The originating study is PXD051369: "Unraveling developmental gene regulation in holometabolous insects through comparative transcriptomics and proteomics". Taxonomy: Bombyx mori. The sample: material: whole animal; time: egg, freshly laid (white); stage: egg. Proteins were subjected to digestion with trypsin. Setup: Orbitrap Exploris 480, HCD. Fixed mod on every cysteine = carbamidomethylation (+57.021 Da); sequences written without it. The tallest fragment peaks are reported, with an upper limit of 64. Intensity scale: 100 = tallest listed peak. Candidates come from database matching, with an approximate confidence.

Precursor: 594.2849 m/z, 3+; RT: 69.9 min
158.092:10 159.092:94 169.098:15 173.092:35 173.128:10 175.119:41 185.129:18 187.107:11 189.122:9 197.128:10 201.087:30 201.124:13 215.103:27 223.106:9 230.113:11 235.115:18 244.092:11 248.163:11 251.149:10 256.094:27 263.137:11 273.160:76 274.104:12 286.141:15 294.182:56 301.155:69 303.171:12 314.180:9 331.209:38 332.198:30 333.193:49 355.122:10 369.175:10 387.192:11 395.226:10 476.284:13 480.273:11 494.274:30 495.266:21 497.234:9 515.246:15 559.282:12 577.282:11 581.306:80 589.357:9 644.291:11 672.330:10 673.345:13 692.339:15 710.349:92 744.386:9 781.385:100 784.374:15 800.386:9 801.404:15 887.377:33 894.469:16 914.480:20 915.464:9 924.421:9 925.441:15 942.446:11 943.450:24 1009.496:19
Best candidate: VDATQEQDLAESYGVR (99%)
Molecular formula: C74H117N21O30
Explained intensity: 40%
Bond coverage: 13 of 15
Source protein: Protein disulfide-isomerase (PDI, Q9GPH2)
Species: Bombyx mori
Residues the ladder does not order: V1-D2, G14-V15
Peak identities:
- y1, 175.119
- y3, 331.209
- y4, 494.274
- y5, 581.306
- y6, 710.349
- y7, 781.385
- y8, 894.469
- y9, 1009.496
- b2, 215.103
- b3, 286.141
- b4, 387.192
- b5, 515.246
- b6, 644.291
- b8, 887.377
- y1-NH3, 158.092
- y3-NH3, 314.180
- y6-H2O, 692.339
- b4-H2O, 369.175
- b5-H2O, 497.234
- a2, 187.107